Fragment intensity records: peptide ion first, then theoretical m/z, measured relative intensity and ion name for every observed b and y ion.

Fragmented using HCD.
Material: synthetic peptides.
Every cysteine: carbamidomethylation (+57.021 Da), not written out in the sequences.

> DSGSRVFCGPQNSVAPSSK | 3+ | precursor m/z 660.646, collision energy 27
147.11 53 y1
203.07 132 b2
234.14 101 y2
321.18 83 y3
375.18 22 b7²⁺
395.21 20 y8²⁺
418.23 952 y4
455.20 38 b8²⁺
483.71 107 b9²⁺
489.27 645 y5
503.22 111 b5
507.76 328 y10²⁺
532.23 78 b10²⁺
536.28 65 y11²⁺
588.34 458 y6
596.26 183 b11²⁺
602.29 240 b6
616.29 123 y12²⁺
653.29 74 b12²⁺
675.37 500 y7
696.80 322 b13²⁺
749.36 599 b7
789.41 644 y8
889.44 227 y17²⁺
909.39 507 b8
917.47 91 y9
966.41 999 b9
1014.52 120 y10
1071.54 156 y11
1191.52 147 b11

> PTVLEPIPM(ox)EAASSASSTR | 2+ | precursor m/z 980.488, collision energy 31
199.11 299 b2
276.17 17 y2
298.18 732 b3
363.20 60 y3
411.26 548 b4
450.23 20 y4
521.27 24 y5
540.30 887 b5
605.77 604 y12²⁺
608.30 30 y6
637.36 242 b6
662.31 21 y13²⁺
695.33 38 y7
710.84 137 y14²⁺
750.44 235 b7
766.37 118 y8
775.36 29 y15²⁺
837.41 118 y9
966.45 91 y10
1210.54 934 y12
1323.62 60 y13
1420.67 999 y14
1549.72 124 y15
1662.80 33 y16

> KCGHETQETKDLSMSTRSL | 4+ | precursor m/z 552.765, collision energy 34
110.07 139 imm(H)
132.10 132 y1
219.13 53 y2
238.65 5 y4²⁺
242.11 104 b4²⁺
282.16 23 y5²⁺
289.13 22 b2
306.63 195 b5²⁺
346.15 13 b3
347.68 35 y6²⁺
357.16 150 b6²⁺
375.24 63 y3
391.20 7 y7²⁺
421.18 80 b7²⁺
438.86 101 b11³⁺
447.74 6 y8²⁺
476.28 222 y4
476.56 48 b12³⁺
483.21 265 b4
485.71 76 b8²⁺
505.57 35 b13³⁺
536.23 70 b9²⁺
563.31 999 y5
569.30 50 y10²⁺
600.28 23 b10²⁺
612.26 69 b5
619.82 55 y11²⁺
621.64 16 y16³⁺
657.79 134 b11²⁺
684.35 43 y12²⁺
693.99 55 y18³⁺
694.36 422 y6
713.30 42 b6
714.33 38 b12²⁺
748.37 44 y13²⁺
757.85 53 b13²⁺
781.39 422 y7
798.90 50 y14²⁺
841.36 17 b7
863.42 16 y15²⁺
894.47 78 y8
970.40 22 b8
1009.50 91 y9
1071.45 24 b9
1137.59 11 y10
1238.64 11 y11

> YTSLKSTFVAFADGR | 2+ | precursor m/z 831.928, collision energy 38
175.12 570 y1
232.14 940 y2
265.12 116 b2
418.20 101 y4
636.31 186 y6
735.38 234 y7
882.45 269 y8
983.49 336 y9
1070.53 999 y10
1198.62 385 y11
1311.71 81 y12

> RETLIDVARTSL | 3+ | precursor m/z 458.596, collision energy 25
132.10 93 y1
219.13 20 y2
250.65 8 b4²⁺
286.15 13 b2
307.19 24 b5²⁺
320.18 9 y3
323.70 80 y6²⁺
364.70 27 b6²⁺
381.21 20 y7²⁺
387.20 104 b3
414.23 13 b7²⁺
437.75 22 y8²⁺
476.28 109 y4
500.28 999 b4
527.80 23 b9²⁺
547.32 701 y5
578.33 38 b10²⁺
613.37 261 b5
621.84 156 b11²⁺
646.39 287 y6
728.39 501 b6
761.42 732 y7
827.46 21 b7
874.50 29 y8

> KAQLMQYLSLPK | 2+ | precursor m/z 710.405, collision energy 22
147.11 22 y1
200.14 73 b2
244.17 999 y2
328.20 73 b3
357.25 84 y3
441.28 95 b4
444.28 108 y4
488.77 13 b8²⁺
532.28 15 b9²⁺
557.37 38 y5
572.32 82 b5
588.83 12 b10²⁺
610.84 64 y10²⁺
637.35 17 b11²⁺
646.36 48 y11²⁺
700.38 42 b6
720.43 59 y6
848.49 82 y7
863.44 22 b7
976.53 58 b8
979.53 121 y8
1063.56 50 b9
1092.61 82 y9
1176.64 345 b10
1220.67 86 y10
1291.71 157 y11

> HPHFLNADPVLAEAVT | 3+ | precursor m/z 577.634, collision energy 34
110.07 55 imm(H)
120.07 191 y1
219.13 98 y2
235.12 141 b2
260.13 10 b4²⁺
316.67 10 b5²⁺
372.18 22 b3
373.69 70 b6²⁺
409.21 39 b7²⁺
466.72 474 b8²⁺
515.25 999 b9²⁺
519.25 28 b4
564.78 831 b10²⁺
621.32 394 b11²⁺
632.33 27 b5
656.84 235 b12²⁺
721.36 61 b13²⁺
746.37 23 b6
817.41 41 b7
932.44 337 b8
1029.49 27 b9
1128.56 209 b10
1241.64 32 b11
1312.68 11 b12

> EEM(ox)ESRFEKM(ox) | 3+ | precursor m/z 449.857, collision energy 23
166.05 125 y1
259.09 19 b2
363.68 91 y5²⁺
407.20 776 y6²⁺
423.19 518 y3
471.72 999 y7²⁺
545.24 724 y8²⁺
570.26 89 y4
591.76 31 b9²⁺
609.76 79 y9²⁺

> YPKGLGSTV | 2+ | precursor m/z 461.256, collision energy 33
118.09 999 y1
219.13 711 y2
261.12 209 b2
379.72 313 y8²⁺
389.22 148 b3
446.24 102 b4
533.29 82 y6
559.32 162 b5
616.35 425 b6
661.39 335 y7
703.38 684 b7
758.44 760 y8
804.43 487 b8

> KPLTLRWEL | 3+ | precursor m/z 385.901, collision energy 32
132.10 999 y1
226.15 347 b2
339.24 230 b3
355.24 247 b6²⁺
440.29 200 b4
448.28 136 b7²⁺
512.80 116 b8²⁺
553.37 106 b5
603.32 155 y4
716.41 106 y5

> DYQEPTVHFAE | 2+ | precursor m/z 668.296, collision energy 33
148.06 293 y1
219.10 75 y2
279.10 492 b2
366.17 152 y3
400.70 211 y7²⁺
407.16 356 b3
503.22 743 y4
536.20 123 b4
602.29 123 y5
703.34 104 y6
800.39 999 y7
929.44 117 y8
970.43 38 b8

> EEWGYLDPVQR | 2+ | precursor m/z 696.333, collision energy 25
175.12 75 y1
259.09 229 b2
303.18 54 y2
402.25 12 y3
445.17 73 b3
445.74 29 y7²⁺
499.30 999 y4
502.19 130 b4
567.29 369 y9²⁺
614.33 633 y5
665.26 87 b5
727.41 783 y6
778.34 45 b6
890.47 329 y7
893.37 43 b7
947.49 676 y8
1133.57 218 y9
1217.55 10 b10

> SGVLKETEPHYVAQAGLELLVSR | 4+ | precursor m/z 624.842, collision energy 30
175.12 98 y1
244.13 44 b3
262.15 143 y2
357.21 18 b4
361.22 315 y3
471.25 23 b13³⁺
471.25 23 b9²⁺
474.30 394 y4
513.93 30 b14³⁺
519.29 339 y14³⁺
537.61 32 b15³⁺
539.78 43 b10²⁺
556.62 38 b16³⁺
587.39 330 y5
594.31 23 b17³⁺
621.31 96 b11²⁺
628.34 71 y17³⁺
671.35 49 y18³⁺
706.36 131 b13²⁺
716.43 256 y6
770.39 275 b14²⁺
778.43 999 y14²⁺
805.91 44 b15²⁺
829.51 29 y7
834.42 401 b16²⁺
844.44 54 b8
886.54 33 y8
890.97 86 b17²⁺
891.48 73 y16²⁺
955.49 166 b18²⁺

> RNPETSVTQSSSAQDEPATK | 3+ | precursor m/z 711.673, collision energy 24
147.11 123 y1
248.16 101 y2
271.15 63 b2
319.20 35 y3
392.70 166 b7²⁺
394.69 51 y7²⁺
416.25 808 y4
430.21 33 y8²⁺
443.22 470 b8²⁺
473.73 40 y9²⁺
497.25 69 b4
507.25 157 b9²⁺
517.24 45 y10²⁺
545.29 190 y5
550.77 605 b10²⁺
560.76 49 y11²⁺
594.29 42 b11²⁺
598.29 151 b5
624.79 77 y12²⁺
637.80 31 b12²⁺
660.32 387 y6
673.32 42 b13²⁺
675.31 236 y13²⁺
685.33 258 b6
737.35 33 b14²⁺
784.39 999 b7
788.38 561 y7
794.86 112 b15²⁺
859.42 566 y8
885.44 397 b8
946.45 613 y9
993.95 55 b19²⁺
1013.50 285 b9
1033.48 549 y10
1100.53 139 b10
1120.51 473 y11
1187.57 94 b11
1248.57 119 y12
1345.63 42 b13
1349.62 53 y13